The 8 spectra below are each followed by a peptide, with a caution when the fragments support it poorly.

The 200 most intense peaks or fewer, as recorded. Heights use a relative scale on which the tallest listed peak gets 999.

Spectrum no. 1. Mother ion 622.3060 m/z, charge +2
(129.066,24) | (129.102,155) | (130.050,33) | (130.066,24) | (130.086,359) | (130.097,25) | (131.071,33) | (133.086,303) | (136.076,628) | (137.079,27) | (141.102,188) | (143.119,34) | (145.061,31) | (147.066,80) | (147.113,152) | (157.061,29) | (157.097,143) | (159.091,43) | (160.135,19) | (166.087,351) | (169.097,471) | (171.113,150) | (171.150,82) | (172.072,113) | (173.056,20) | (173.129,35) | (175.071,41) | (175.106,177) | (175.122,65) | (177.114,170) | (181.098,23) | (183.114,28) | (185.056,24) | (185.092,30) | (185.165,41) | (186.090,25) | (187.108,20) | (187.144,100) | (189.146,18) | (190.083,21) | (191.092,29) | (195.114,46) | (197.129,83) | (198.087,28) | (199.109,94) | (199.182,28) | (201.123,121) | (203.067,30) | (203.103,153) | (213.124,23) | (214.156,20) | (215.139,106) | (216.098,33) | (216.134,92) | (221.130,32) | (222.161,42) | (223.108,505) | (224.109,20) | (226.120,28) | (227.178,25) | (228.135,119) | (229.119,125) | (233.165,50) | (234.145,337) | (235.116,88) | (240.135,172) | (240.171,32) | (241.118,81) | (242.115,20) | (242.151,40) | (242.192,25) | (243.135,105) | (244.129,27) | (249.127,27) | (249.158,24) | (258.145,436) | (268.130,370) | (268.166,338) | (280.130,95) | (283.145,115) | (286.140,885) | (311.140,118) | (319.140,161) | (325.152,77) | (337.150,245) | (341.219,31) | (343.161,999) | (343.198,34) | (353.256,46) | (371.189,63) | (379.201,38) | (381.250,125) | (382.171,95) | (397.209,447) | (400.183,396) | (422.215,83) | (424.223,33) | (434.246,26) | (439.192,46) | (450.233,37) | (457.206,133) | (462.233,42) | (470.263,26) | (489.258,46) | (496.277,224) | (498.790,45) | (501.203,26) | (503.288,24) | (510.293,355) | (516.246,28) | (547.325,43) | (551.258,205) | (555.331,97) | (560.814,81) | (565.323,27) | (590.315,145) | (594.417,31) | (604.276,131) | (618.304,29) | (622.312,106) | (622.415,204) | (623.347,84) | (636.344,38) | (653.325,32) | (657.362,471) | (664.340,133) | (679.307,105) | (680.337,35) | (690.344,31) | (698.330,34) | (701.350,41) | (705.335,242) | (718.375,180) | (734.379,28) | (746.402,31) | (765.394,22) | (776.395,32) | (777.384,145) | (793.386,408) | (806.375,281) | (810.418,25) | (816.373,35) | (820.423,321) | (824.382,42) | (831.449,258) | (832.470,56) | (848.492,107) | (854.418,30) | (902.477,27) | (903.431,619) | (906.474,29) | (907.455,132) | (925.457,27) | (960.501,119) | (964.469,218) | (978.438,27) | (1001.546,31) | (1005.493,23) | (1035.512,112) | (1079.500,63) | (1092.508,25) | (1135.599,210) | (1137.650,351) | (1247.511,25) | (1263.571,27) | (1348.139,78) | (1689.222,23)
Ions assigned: none made
Peptide candidates: no peptide assigned

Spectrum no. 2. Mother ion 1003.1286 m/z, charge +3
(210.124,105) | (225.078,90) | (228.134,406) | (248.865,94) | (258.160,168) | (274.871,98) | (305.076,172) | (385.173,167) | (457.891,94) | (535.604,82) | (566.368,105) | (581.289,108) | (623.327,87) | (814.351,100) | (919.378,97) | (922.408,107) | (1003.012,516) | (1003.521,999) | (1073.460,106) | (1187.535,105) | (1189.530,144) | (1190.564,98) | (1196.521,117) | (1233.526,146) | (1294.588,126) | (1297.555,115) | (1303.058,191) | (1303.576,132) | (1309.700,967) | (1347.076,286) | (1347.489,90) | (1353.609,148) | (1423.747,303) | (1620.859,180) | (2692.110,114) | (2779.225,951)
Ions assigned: none made
Peptide candidates: no reliable match

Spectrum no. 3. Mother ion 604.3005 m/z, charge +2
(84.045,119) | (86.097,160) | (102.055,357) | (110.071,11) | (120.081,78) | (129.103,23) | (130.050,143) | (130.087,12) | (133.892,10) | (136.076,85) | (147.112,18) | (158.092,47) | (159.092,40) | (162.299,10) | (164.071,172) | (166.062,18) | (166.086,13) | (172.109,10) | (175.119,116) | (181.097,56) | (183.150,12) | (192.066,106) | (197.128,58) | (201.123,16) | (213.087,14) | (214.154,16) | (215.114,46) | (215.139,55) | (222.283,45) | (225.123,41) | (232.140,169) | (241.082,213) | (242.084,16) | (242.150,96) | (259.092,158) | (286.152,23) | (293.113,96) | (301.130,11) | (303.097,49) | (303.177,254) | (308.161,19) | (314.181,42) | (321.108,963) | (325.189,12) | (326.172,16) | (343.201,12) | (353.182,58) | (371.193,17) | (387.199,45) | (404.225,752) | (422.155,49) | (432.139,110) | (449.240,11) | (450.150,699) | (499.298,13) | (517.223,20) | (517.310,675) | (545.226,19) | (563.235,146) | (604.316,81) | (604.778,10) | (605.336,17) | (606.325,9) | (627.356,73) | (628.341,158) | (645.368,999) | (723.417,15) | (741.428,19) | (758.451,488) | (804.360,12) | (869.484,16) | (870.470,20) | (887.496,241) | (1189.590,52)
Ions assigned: none made
Peptide candidates: unassigned

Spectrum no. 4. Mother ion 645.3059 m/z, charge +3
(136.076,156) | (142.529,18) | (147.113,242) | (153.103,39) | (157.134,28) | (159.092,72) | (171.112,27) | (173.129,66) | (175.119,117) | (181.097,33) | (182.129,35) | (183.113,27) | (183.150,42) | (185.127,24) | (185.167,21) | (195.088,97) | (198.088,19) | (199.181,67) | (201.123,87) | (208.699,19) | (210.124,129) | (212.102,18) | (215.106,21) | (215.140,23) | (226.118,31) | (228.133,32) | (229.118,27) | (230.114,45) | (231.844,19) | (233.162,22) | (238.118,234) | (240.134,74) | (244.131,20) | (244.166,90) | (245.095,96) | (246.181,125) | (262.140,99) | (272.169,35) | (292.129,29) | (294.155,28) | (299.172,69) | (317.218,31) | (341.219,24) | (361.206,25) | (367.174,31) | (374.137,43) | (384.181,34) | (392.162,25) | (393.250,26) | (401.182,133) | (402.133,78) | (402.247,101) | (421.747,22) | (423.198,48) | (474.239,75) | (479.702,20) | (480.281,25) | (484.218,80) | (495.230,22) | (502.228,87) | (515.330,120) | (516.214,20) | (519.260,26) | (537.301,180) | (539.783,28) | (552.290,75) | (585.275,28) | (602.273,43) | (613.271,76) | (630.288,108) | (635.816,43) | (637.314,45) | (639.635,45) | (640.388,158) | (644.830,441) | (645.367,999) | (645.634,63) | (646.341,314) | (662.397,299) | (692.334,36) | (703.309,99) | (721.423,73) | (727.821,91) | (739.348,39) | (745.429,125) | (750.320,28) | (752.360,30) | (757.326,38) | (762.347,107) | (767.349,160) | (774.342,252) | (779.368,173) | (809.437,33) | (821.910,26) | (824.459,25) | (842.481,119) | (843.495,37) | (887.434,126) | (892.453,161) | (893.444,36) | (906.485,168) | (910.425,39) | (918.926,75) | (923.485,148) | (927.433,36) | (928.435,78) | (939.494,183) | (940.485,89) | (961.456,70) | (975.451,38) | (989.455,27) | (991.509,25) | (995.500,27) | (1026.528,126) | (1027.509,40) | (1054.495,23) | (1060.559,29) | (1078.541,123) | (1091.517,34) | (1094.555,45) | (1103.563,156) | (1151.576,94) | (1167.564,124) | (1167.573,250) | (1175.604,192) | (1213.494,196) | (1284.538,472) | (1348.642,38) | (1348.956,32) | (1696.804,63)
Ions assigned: none made
Peptide candidates: no confident match

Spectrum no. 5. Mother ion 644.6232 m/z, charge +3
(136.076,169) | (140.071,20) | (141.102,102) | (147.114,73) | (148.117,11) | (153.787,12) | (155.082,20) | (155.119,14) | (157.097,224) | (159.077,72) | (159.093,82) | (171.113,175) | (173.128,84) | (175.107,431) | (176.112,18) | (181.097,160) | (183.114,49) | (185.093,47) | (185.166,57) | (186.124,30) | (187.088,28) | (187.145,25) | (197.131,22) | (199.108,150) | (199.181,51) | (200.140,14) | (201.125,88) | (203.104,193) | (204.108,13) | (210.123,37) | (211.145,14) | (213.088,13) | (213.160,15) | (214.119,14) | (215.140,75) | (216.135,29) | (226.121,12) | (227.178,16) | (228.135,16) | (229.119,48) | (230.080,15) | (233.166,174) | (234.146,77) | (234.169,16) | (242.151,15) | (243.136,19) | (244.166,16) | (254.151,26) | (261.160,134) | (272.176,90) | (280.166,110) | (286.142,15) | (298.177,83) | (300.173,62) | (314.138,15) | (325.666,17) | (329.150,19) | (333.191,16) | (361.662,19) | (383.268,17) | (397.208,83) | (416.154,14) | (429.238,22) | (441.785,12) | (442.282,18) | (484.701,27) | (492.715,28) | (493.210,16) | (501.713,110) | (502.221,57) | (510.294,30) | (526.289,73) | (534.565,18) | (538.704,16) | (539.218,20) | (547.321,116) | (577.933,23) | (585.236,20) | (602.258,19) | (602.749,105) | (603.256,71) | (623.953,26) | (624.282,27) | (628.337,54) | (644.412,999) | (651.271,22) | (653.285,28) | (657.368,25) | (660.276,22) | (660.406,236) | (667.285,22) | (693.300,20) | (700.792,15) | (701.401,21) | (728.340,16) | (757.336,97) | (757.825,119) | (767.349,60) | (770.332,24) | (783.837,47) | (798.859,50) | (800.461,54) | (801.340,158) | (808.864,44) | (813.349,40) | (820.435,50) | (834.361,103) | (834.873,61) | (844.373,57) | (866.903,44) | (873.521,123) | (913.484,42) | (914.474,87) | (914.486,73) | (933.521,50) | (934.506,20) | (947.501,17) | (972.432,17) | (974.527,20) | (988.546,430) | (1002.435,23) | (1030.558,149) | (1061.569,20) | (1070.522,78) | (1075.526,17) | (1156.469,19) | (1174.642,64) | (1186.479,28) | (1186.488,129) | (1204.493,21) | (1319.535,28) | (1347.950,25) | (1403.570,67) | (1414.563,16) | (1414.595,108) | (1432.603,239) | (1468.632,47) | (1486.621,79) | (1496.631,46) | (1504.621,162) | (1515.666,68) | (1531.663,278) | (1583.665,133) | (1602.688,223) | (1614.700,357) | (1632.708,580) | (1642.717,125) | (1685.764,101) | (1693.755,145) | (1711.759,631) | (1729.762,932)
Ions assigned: none made
Peptide candidates: no reliable match

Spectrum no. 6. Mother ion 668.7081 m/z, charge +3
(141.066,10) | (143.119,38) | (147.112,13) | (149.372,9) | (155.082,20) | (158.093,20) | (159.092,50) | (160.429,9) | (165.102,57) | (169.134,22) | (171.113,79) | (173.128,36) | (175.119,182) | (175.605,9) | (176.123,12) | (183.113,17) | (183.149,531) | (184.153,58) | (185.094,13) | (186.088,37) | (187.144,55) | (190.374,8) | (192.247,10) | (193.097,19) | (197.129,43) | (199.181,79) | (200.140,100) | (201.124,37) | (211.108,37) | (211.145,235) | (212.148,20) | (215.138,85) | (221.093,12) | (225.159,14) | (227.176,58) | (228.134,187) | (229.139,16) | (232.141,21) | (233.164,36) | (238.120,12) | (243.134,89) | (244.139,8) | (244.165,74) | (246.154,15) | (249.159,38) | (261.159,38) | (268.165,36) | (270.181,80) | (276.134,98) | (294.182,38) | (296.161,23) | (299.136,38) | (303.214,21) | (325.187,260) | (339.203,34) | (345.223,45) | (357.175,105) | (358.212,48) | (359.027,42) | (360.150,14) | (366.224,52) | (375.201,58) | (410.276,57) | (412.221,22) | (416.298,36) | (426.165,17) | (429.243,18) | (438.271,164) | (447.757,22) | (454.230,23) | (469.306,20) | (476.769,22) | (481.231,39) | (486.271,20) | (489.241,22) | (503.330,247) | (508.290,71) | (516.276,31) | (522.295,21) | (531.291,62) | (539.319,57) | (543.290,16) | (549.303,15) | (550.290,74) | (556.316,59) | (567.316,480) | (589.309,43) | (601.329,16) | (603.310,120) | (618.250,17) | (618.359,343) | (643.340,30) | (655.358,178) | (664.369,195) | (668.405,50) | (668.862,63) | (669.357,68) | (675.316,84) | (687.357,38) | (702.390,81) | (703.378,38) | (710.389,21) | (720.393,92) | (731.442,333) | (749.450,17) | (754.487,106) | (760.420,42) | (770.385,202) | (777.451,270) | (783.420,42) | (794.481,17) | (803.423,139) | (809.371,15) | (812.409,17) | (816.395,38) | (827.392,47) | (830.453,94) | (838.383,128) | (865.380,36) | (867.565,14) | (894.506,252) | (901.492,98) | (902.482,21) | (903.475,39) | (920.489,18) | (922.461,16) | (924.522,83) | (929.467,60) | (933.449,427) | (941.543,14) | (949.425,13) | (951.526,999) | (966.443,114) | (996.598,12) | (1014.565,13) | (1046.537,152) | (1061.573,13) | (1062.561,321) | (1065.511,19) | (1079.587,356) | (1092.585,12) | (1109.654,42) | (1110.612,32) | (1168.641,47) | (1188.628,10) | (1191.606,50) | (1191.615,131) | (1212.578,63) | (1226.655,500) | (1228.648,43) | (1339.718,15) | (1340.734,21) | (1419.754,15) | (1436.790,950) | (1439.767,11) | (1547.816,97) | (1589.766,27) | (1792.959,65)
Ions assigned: none made
Peptide candidates: unassigned

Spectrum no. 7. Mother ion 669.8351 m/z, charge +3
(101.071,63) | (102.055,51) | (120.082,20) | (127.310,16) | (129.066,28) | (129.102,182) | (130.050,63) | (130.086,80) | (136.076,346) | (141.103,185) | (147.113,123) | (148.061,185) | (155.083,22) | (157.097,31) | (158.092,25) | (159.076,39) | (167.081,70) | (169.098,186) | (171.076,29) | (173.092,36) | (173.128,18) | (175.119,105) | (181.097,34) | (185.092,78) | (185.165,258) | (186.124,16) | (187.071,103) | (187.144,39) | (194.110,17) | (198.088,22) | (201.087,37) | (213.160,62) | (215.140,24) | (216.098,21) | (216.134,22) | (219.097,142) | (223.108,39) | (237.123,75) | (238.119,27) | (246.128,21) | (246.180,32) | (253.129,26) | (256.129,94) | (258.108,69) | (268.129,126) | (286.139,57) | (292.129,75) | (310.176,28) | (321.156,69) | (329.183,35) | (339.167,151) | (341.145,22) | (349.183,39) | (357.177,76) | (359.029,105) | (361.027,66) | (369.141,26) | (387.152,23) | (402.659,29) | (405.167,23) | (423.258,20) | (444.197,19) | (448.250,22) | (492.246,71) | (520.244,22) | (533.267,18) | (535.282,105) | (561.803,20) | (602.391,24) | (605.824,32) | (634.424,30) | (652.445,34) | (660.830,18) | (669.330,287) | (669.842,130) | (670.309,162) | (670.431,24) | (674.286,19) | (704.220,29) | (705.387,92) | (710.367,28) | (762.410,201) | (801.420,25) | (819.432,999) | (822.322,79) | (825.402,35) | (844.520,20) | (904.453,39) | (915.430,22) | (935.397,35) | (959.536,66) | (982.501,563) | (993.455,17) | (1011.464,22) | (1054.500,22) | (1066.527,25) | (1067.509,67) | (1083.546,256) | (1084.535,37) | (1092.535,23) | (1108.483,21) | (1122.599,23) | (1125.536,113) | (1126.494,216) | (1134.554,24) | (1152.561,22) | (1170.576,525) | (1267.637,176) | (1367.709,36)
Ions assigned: none made
Peptide candidates: unassigned

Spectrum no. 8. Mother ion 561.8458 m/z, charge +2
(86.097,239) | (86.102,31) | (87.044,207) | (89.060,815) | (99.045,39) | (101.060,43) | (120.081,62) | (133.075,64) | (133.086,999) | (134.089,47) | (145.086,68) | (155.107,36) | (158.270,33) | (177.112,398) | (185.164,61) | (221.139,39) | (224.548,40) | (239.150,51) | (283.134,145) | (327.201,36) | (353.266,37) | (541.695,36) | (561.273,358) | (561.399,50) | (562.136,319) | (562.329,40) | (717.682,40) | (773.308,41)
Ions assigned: none made
Peptide candidates: unidentified

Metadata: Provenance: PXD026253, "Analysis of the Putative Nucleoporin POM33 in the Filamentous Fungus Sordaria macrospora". organism=Sordaria macrospora. Proteins were proteolysed with trypsin. Data were collected on Q Exactive HF. Fragments with a clear isotope pattern were recalculated as singly charged ions.